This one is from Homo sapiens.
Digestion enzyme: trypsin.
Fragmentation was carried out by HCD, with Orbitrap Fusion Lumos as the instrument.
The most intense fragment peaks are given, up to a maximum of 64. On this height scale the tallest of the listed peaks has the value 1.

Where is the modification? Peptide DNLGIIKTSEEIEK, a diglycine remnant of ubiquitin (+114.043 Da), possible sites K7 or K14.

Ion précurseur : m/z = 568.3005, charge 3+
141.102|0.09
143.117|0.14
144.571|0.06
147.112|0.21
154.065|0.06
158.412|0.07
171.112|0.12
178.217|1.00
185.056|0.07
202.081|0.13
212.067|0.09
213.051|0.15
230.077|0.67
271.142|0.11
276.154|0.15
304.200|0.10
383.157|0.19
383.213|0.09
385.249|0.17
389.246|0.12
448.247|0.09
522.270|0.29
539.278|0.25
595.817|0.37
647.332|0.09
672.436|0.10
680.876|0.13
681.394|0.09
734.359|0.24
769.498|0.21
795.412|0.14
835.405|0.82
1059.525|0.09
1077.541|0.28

Modification at K7 explains y1 at 147.112, y6 at 734.359 and y7 at 835.405; modification at K14 does not. The modification is assigned to K7: DNLGIIK[+114.0429]TSEEIEK.

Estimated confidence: 99%
Matched peaks: 835.41 [y7] | 230.08 [b2] | 595.82 [y9^2+] | 1077.54 [y8] | 539.28 [y8^2+] | 734.36 [y6] | 147.11 [y1] | 383.16 [b4-17] | 276.15 [y2] | 213.05 [b2-17] | 143.12 [internal-LG-28] | 202.08 [a2] | 680.88 [y11^2+] | 171.11 [internal-LG] | 389.25 [y3] | 212.07 [b2-18] | 647.33 [y5] | 1059.53 [y8-18]